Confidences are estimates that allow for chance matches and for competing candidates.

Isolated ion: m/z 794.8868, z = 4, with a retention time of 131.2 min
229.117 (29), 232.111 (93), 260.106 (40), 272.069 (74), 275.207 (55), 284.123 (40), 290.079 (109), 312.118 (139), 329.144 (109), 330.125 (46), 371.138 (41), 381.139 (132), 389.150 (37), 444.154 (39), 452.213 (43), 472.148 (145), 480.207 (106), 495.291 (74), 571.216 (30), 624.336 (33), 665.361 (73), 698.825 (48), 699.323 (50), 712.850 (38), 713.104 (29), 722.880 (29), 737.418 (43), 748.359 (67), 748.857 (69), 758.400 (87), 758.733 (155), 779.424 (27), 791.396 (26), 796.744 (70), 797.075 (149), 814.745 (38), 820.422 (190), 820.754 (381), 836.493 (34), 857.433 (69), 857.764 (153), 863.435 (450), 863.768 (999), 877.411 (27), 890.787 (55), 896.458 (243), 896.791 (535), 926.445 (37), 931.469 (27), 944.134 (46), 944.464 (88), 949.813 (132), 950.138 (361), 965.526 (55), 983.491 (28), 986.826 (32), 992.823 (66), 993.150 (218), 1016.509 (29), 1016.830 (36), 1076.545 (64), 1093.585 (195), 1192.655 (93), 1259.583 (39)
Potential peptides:
  EAEC(cam)VEADSGRLSSELNHVQEVLEGYKK 99%
PTMs: carbamidomethylation on C4
Molecular formula: C133H214N38O50S
Monoisotopic mass: 3175.5092 Da
Bond coverage: 16 of 27
Precursor neutral mass: 3175.518 Da
Stretches of unproven order: E1-A2, S9-N17, G25-Y26
Peaks accounted for:
* 275.207 = y2+
* 312.118 = b3-H2O+
* 330.125 = b3+
* 371.138 = internal EC(cam)V-H2O
* 389.150 = internal EC(cam)V
* 472.148 = b4-H2O+
* 495.291 = y4+
* 571.216 = b5-H2O+
* 624.336 = y5+
* 665.361 = y11++
* 737.418 = y6+
* 758.400 = y20+++
* 758.733 = y20+++ isotope
* 796.744 = y21+++
* 797.075 = y21+++ isotope
* 820.422 = y22+++
* 820.754 = y22+++ isotope
* 836.493 = y7+
* 863.435 = y23+++
* 863.768 = y23+++ isotope
* 896.458 = y24+++
* 896.791 = y24+++ isotope
* 949.813 = y25+++
* 965.526 = y8+
* 992.823 = y26+++
* 993.150 = y26+++ isotope
* 1093.585 = y9+
* 1192.655 = y10+

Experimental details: Organisms in this study: Homo sapiens and Mus musculus. The peptides result from digestion with trypsin. Spectrometer: Q Exactive.